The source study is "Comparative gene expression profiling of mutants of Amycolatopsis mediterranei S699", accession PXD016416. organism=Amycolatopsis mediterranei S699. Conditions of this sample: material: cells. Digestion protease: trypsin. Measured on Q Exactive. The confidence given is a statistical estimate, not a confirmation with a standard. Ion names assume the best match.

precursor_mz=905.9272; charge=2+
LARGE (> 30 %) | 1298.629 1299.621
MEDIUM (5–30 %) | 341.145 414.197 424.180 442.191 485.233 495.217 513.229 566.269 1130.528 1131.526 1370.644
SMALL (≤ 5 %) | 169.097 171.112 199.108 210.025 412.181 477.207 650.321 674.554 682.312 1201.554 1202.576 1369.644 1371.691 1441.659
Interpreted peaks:
1130.528,y10
1201.554,y11 +A
1298.629,y12 +P
1369.644,y13 +A
199.108,b2 +TP
442.191,b5 +DGA
513.229,b6 +A
424.180,b5-H2O
495.217,b6-H2O
171.112,a2
414.197,a5
485.233,a6
341.145,int. PDGA
412.181,int. PDGAA
Peptide matches:
- TPDGAAPAPASAEEIEER	highly likely
Modifications: none
Formula: C75H119N21O31
Matched intensity: 47%
Bonds covered: 5 of 17
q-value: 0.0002
Protein match: Coenzyme F420-dependent N5,N10-methenyltetrahydromethanopterin reductase (RAM_47445, A0A9R0UFI4)
Protein's organism: Amycolatopsis mediterranei